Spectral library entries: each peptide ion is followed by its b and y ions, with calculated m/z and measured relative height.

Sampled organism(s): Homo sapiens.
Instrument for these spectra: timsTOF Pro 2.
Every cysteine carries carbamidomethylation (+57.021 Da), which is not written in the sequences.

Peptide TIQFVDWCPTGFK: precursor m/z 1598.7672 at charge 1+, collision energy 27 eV
351.203 999 y3+
490.266 431 b4+
709.334 457 y6+
895.413 450 y7+
1256.577 575 y10+

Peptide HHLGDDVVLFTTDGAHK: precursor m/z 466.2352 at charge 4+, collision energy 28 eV
275.125 342 b2+
284.172 389 y2+
365.180 999 y7++
412.230 476 y4+
445.231 510 b4+
527.257 160 y5+
560.258 389 b5+
628.305 437 y6+
675.284 532 b6+
729.353 337 y7+
774.353 411 b7+
873.421 549 b8+
876.421 407 y8+
986.505 528 b9+

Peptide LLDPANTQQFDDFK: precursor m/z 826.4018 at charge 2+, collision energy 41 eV
294.181 751 y2+
342.202 421 b3+
409.208 999 y3+
524.235 759 y4+
671.304 578 y5+
799.362 289 y6+
1028.468 595 y8+
1142.511 314 y9+
1310.601 719 y11+

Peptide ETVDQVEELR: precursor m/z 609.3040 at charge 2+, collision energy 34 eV
231.098 72 b2+
288.203 225 y2+
330.166 90 b3+
417.246 126 y3+
445.193 75 b4+
546.288 582 y4+
573.251 61 b5+
645.357 583 y5+
672.320 87 b6+
773.415 332 y6+
801.362 60 b7+
888.442 999 y7+
987.511 168 y8+
1088.558 69 y9+

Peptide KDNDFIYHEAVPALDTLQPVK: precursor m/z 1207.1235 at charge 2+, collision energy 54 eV
343.234 567 y3+
471.293 999 y4+
584.377 326 y5+
685.424 475 y6+
733.352 220 b6+
896.415 326 b7+
1081.625 602 y10+
1180.694 524 y11+
1233.553 255 b10+

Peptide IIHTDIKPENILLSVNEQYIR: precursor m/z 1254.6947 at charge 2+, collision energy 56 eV
364.234 672 b3+
580.309 562 b5+
693.393 410 b6+
821.488 999 b7+
822.410 415 y6+
921.479 792 y7+
1008.511 366 y8+
1234.679 317 y10+

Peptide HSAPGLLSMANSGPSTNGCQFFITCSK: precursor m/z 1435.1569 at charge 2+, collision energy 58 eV
495.223 807 y4+
676.378 768 b7+
755.376 749 y6+
894.450 913 b9+
1030.503 864 y8+
1166.562 999 b12+
1190.533 864 y9+
1247.555 768 y10+

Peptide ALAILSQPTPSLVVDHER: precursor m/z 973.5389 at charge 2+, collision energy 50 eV
256.166 794 b3+
304.162 879 y2+
369.250 999 b4+
441.220 652 y3+
482.334 64 b5+
556.247 588 y4+
569.366 708 b6+
655.316 645 y5+
697.424 411 b7+
754.384 418 y6+
867.468 829 y7+
954.500 255 y8+
1051.553 638 y9+
1249.654 439 y11+
1377.712 475 y12+
1464.744 595 y13+

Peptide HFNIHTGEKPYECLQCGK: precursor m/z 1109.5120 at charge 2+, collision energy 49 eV
399.178 740 b3+
512.262 553 b4+
750.368 401 b6+
894.381 999 y7+
936.432 178 b8+
1282.592 455 y10+
1468.656 464 y12+

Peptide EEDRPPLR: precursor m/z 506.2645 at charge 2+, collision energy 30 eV
259.092 439 b2+
385.256 563 y3+
482.309 999 y4+
530.221 199 b4+
627.273 445 b5+
837.410 436 b7+
882.479 223 y7+

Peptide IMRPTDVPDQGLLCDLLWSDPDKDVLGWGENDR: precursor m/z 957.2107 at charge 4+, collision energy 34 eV
388.670 398 y6++
404.189 345 y3+
417.180 800 y7++
533.231 524 y4+
577.287 272 b10++
590.253 520 y5+
605.798 528 b11++
662.340 410 b12++
714.360 999 b6+
718.882 422 b13++
776.332 366 y6+
813.429 171 b7+
833.354 333 y7+
851.887 305 y15++
856.411 463 b15++
912.953 500 b16++
944.927 589 y16++
946.438 483 y8+
969.495 406 b17++
1001.469 317 y17++
1025.508 175 b9+
1058.011 536 y18++
1062.534 49 b18++
1115.524 349 y19++
1153.567 402 b10+
1160.533 292 y10+
1195.540 366 y20++
1252.082 77 y21++
1323.673 439 b12+
1337.134 337 y23++
1401.164 276 y24++
1440.699 459 b25++
1458.677 617 y25++
1525.752 569 b27++

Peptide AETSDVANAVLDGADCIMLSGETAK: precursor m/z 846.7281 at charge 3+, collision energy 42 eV
319.198 746 y3+
448.240 793 y4+
505.262 529 y5+
555.270 705 y10++
592.294 911 y6+
603.262 999 b6+
705.378 864 y7+
790.868 752 y15++
836.418 376 y8+
840.403 288 y16++
859.379 599 b9+
949.502 523 y9+
1071.532 276 b11+
1186.559 353 b12+
1224.560 370 y11+
1352.618 241 y13+
1467.645 599 y14+
1580.729 546 y15+

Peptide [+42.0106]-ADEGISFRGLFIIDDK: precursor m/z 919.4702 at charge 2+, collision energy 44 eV
377.167 87 y3+
490.251 79 y4+
603.335 46 y5+
750.403 132 y6+
920.509 999 y8+